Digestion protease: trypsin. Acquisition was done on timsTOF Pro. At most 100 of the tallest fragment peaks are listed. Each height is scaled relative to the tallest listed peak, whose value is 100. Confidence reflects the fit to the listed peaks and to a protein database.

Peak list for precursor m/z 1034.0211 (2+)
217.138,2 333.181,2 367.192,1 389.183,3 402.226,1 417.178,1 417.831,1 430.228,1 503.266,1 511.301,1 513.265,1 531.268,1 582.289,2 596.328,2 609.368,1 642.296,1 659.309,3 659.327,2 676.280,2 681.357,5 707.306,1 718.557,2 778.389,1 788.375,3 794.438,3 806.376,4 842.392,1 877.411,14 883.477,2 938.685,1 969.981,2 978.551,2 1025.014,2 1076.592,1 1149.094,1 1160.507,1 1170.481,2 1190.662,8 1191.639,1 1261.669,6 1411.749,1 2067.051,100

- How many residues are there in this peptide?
  A total of 19 residues.

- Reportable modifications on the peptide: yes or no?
  None to report.

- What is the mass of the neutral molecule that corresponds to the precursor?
  Subtract 1.00728 from the m/z and multiply the result by 2: 2066.028 Da.

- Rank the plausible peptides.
  TPSMLEFAPDALIVNSFSK
Confidence in the match: high

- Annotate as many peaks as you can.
  389.18 a4
417.18 b4
582.29 y5
659.31 b6
681.36 y6
788.38 b7-H2O
794.44 y7
806.38 b7
877.41 b8
978.55 y9
1025.01 precursor-H2O^2
1160.51 b11
1190.66 y11
1261.67 y12
2067.05 precursor